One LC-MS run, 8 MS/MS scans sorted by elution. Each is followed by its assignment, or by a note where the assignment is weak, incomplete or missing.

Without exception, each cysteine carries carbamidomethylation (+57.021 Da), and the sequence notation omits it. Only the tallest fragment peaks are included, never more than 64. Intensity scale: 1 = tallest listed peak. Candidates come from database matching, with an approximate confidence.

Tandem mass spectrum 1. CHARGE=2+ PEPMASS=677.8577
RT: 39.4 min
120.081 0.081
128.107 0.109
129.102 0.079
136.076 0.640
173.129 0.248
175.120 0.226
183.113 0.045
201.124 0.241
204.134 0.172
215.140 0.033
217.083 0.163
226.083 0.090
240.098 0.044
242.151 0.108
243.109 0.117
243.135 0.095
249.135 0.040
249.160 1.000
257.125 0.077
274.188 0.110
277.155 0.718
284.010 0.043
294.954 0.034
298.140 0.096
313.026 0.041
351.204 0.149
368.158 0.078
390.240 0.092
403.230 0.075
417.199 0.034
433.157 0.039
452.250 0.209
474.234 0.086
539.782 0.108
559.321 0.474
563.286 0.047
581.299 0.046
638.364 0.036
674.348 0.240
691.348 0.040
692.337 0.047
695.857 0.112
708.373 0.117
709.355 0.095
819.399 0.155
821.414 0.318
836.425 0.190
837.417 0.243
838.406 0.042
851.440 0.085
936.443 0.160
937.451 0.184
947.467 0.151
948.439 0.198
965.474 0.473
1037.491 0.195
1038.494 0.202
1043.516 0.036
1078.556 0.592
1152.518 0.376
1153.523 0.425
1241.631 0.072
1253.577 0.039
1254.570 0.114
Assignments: 120.081 is imm F; 129.102 is y1-H2O; 136.076 is imm Y; 204.134 is y2; 242.151 is int LQ; 249.160 is a2; 257.125 is int QQ; 277.155 is b2; 351.204 is y3; 390.240 is b3; 452.250 is y4; 474.234 is y8-H2O++; 539.782 is y9++; 563.286 is y5-H2O; 581.299 is y5; 691.348 is y6-H2O; 709.355 is y6; 819.399 is y7-H2O; 837.417 is y7; 947.467 is y8-H2O; 948.439 is y8-NH3; 965.474 is y8; 1078.556 is y9; 1241.631 is y10
Likeliest peptide: LYLQQQQ(deam)TFGK
Certainty: fairly high, 85%
Other possibilities: LYLQQ(deam)QQTFGK (very low, 5%)
Measured neutral mass: 1353.701 Da
Apparently also in the isolation window: VTDTDFDGVEVR [z=2] - 175.120 is y1; 201.124 is b2; 274.188 is y2; 403.230 is y3; 417.199 is b4; 559.321 is y5; 674.348 is y6; 821.414 is y7; 936.443 is y8; 1037.491 is y9; 1152.518 is y10; 1253.577 is y11

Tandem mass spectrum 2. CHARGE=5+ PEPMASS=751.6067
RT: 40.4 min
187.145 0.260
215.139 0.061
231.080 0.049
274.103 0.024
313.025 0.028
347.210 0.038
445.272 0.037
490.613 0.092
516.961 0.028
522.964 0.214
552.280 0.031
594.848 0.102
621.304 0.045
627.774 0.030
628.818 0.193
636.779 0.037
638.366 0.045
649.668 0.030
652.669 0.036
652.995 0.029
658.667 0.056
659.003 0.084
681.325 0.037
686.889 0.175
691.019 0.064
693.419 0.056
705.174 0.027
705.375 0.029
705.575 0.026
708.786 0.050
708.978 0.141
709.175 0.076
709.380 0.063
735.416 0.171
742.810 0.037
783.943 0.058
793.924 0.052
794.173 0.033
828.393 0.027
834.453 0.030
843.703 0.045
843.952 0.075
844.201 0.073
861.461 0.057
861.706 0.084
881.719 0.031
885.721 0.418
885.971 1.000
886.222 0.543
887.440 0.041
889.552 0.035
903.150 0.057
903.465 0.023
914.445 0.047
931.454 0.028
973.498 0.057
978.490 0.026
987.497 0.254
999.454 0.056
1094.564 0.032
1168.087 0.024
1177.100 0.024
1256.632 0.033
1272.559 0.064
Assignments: 187.145 is a2; 215.139 is b2; 347.210 is y6++; 445.272 is y8++; 490.613 is y14+++; 522.964 is y15+++; 594.848 is y11++; 638.366 is y12++; 686.889 is y13++; 693.419 is y6; 735.416 is y14++; 783.943 is y15++; 973.498 is y27+++; 1094.564 is b20++
Likeliest peptide: TIPASLPRPDSPYSRPHDSLPPPSPTTPVPAPRPR
Certainty: fairly high, 90%
Measured neutral mass: 3752.997 Da

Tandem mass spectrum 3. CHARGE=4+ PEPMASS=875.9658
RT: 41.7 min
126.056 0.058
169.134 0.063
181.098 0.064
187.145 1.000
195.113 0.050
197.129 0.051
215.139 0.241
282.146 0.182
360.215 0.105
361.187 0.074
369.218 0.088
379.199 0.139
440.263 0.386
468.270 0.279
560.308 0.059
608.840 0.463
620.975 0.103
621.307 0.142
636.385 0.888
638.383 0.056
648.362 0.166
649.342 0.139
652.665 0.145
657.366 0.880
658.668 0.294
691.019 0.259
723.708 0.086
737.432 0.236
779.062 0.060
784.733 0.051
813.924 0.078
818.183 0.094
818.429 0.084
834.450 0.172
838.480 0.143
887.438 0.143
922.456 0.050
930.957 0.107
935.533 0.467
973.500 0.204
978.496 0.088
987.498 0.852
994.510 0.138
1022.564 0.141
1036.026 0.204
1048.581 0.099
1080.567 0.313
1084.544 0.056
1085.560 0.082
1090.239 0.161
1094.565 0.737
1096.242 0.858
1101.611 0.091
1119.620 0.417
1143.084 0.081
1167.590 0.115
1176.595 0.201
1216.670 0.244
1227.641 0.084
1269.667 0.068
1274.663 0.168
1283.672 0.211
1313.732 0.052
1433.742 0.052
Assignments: 187.145 is a2; 195.113 is int PP; 197.129 is b2-H2O; 215.139 is b2; 282.146 is int PPS; 360.215 is y7-H2O++; 369.218 is y7++; 379.199 is int PPPS; 440.263 is y4; 468.270 is y9++; 560.308 is y11++; 608.840 is y12++; 636.385 is y6; 648.362 is y13-H2O++; 657.366 is y13++; 737.432 is y7; 818.429 is y23+++; 838.480 is y8; 935.533 is y9; 973.500 is y27+++; 994.510 is b18++; 1022.564 is y10; 1048.581 is b10; 1085.560 is b20-H2O++; 1094.565 is b20++; 1096.242 is y31+++; 1101.611 is y11-H2O; 1119.620 is y11; 1143.084 is b21++; 1216.670 is y12; 1274.663 is b24-H2O++; 1313.732 is y13
Likeliest peptide: TIPASLPRPDSPYSRPHDSLPPPSPTTPVPAPR
Certainty: fairly high, 90%
Measured neutral mass: 3499.834 Da

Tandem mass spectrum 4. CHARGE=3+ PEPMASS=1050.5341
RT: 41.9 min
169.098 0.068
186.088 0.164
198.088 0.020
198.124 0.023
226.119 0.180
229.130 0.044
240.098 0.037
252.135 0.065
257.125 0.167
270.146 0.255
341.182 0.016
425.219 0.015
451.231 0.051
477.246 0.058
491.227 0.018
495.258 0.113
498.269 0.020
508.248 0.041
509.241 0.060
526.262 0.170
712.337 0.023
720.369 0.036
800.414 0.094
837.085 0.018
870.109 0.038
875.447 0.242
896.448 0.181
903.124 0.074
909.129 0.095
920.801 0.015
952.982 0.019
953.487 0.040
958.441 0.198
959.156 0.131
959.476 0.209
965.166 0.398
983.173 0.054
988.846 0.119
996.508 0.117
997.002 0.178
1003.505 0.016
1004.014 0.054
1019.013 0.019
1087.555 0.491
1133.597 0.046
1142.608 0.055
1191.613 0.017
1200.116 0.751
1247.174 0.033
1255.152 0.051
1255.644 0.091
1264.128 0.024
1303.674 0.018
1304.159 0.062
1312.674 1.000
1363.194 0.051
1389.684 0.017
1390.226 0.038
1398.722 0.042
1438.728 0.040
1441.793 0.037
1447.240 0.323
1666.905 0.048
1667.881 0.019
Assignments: 169.098 is int AP; 186.088 is b2; 198.124 is int PQ-CO; 226.119 is int PQ; 229.130 is a3; 240.098 is b3-NH3; 252.135 is int PAT-H2O; 257.125 is b3; 270.146 is int PAT; 341.182 is int APAT; 425.219 is b5; 451.231 is int PQPQ; 495.258 is int PATPQ; 498.269 is a6; 508.248 is b6-H2O; 509.241 is b6-NH3; 526.262 is b6; 712.337 is y12++; 896.448 is y16++; 952.982 is y17++; 953.487 is y17++ M+1; 958.441 is y8; 959.476 is b10-NH3; 965.166 is y27+++; 988.846 is y28+++; 1003.505 is y18++; 1087.555 is y20++; 1191.613 is y22-NH3++; 1200.116 is y22++; 1255.152 is y23-H2O++; 1255.644 is y23-NH3++; 1264.128 is y23++; 1303.674 is y24-H2O++; 1304.159 is y24-NH3++; 1312.674 is y24++; 1363.194 is y25++; 1389.684 is y26-H2O++; 1398.722 is y26++; 1438.728 is b15-NH3; 1447.240 is y27++
Likeliest peptide: NAAPATPQPQPATIPASLPRPDSPYSRPHD
Certainty: fairly high, 90%
Measured neutral mass: 3148.580 Da

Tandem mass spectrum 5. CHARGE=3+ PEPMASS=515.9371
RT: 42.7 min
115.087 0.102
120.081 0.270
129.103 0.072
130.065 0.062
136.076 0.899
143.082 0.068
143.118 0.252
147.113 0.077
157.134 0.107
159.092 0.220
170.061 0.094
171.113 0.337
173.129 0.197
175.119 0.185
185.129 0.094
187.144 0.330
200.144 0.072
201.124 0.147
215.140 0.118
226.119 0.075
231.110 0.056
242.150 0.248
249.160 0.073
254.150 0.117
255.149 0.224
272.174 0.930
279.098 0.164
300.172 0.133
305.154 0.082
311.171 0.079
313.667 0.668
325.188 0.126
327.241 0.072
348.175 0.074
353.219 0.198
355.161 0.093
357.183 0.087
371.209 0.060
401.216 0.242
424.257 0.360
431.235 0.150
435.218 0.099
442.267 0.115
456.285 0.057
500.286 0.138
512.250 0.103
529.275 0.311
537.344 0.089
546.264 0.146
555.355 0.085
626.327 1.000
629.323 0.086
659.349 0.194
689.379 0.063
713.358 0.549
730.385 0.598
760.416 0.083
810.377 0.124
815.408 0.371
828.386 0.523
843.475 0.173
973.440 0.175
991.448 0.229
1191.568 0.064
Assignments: 115.087 is int AA-CO; 136.076 is imm Y; 143.082 is int AA; 143.118 is a2; 157.134 is int AL-CO; 171.113 is b2; 173.129 is int LS-CO; 175.119 is y1; 185.129 is int AL; 201.124 is int LS; 226.119 is int PQ; 242.150 is b3; 255.149 is y2-NH3; 272.174 is y2; 279.098 is int YD; 305.154 is y5-NH3++; 313.667 is y5++; 348.175 is y6-H2O++; 355.161 is int PQE; 357.183 is y6++; 401.216 is y3; 424.257 is b5-H2O; 442.267 is b5; 512.250 is y4-NH3; 529.275 is y4; 537.344 is b6-H2O; 555.355 is b6; 626.327 is y5; 713.358 is y6; 810.377 is y7-H2O; 828.386 is y7; 973.440 is y8-H2O; 991.448 is y8; 1191.568 is y10
Likeliest peptide: VAALSLYDSPQEPR
Certainty: high, 99%
Measured neutral mass: 1544.789 Da

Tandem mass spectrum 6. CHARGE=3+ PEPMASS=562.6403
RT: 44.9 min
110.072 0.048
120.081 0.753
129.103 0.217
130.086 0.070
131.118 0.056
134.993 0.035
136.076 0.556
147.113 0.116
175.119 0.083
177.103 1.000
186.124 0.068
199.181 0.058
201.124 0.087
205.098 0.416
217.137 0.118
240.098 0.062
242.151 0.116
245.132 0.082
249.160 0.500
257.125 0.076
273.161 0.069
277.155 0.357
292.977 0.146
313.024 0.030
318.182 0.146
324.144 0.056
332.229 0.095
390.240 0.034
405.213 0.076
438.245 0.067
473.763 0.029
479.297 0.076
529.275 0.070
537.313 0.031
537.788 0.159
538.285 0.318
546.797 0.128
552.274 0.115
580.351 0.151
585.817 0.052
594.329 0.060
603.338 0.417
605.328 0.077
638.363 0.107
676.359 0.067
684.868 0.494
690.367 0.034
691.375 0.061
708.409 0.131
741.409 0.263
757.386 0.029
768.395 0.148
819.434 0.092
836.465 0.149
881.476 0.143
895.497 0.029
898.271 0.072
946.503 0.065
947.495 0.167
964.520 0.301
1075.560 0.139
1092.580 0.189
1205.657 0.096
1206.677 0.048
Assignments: 120.081 is imm F; 129.103 is y1-H2O; 130.086 is y1-NH3; 136.076 is imm Y; 147.113 is y1; 177.103 is a2; 186.124 is int GK; 205.098 is b2; 242.151 is int LQ; 249.160 is int LY-CO; 257.125 is int QQ; 277.155 is int LY; 318.182 is b3; 332.229 is y3; 390.240 is int LYL; 405.213 is int YLQ; 473.763 is y8-H2O++; 479.297 is y4; 537.788 is y9-H2O++; 538.285 is y9-NH3++; 546.797 is y9++; 580.351 is y5; 594.329 is b5; 603.338 is y10++; 676.359 is y11-NH3++; 684.868 is y11++; 691.375 is y6-NH3; 708.409 is y6; 741.409 is y12++; 819.434 is y7-NH3; 836.465 is y7; 946.503 is y8-H2O; 947.495 is y8-NH3; 964.520 is y8; 1075.560 is y9-NH3; 1092.580 is y9; 1205.657 is y10
Likeliest peptide: GFLYLQQQQTFGKK
Certainty: high, 99%
Measured neutral mass: 1684.899 Da

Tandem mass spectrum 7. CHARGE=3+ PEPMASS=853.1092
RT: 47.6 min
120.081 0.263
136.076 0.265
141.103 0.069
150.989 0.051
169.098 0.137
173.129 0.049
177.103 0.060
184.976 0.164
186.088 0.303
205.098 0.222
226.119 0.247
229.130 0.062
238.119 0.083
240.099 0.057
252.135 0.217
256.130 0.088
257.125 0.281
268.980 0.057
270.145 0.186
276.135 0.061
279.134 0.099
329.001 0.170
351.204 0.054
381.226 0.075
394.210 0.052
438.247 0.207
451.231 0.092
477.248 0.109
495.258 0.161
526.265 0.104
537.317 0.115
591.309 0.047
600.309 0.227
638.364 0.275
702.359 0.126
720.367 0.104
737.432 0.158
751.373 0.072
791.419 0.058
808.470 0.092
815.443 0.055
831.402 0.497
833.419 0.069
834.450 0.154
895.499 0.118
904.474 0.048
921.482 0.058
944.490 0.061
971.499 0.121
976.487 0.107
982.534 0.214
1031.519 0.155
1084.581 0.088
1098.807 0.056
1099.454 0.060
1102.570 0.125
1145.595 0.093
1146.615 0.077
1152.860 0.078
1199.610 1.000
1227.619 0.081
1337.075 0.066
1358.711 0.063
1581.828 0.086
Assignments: 136.076 is imm Y; 141.103 is int AP-CO; 169.098 is int AP; 186.088 is b2; 226.119 is int PQ; 229.130 is a3; 238.119 is int PAS-H2O; 240.099 is b3-NH3; 252.135 is int PAT-H2O; 256.130 is int PAS; 257.125 is b3; 270.145 is int PAT; 279.134 is y2; 394.210 is int PQPA; 451.231 is int PQPQ; 495.258 is int PATPQ; 526.265 is b6; 600.309 is y11++; 751.373 is b8; 791.419 is y15++; 831.402 is y7; 944.490 is y8; 976.487 is b10; 1031.519 is y9; 1199.610 is y11; 1227.619 is b13-H2O; 1358.711 is b14; 1581.828 is y15
Likeliest peptide: NAAPATPQPQPATIPASLPRPDSPY
Certainty: fairly high, 90%
Measured neutral mass: 2556.306 Da

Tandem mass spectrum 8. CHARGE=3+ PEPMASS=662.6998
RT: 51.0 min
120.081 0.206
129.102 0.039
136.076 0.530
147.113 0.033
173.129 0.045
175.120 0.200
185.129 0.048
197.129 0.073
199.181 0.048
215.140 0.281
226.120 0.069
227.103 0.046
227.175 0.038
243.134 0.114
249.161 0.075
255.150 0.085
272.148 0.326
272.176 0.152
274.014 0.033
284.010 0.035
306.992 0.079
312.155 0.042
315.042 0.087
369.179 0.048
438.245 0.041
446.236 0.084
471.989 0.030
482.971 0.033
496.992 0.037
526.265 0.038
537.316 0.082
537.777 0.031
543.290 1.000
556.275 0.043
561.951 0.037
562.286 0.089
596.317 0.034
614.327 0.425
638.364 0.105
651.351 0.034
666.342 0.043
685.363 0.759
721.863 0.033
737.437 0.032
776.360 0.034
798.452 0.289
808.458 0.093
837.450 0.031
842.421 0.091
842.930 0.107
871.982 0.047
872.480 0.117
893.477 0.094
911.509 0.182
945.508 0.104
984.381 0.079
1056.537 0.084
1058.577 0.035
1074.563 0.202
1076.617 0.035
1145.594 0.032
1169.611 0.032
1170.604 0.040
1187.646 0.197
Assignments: 136.076 is imm Y; 175.120 is y1; 185.129 is int LA; 199.181 is int LL-CO; 227.175 is int LL; 272.148 is y5++; 369.179 is int PAAE; 446.236 is y4; 526.265 is y5-NH3; 543.290 is y5; 596.317 is y6-H2O; 614.327 is y6; 685.363 is y7; 798.452 is y8
Likeliest peptide: (ac)-LETKERLYLLAAPAAER
Certainty: medium, 80%
Other possibilities: LETK(ac)ERLYLLAAPAAER (very low, 10%)
Measured neutral mass: 1985.078 Da

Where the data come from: The sample derives from Homo sapiens. Fragmentation technique: HCD.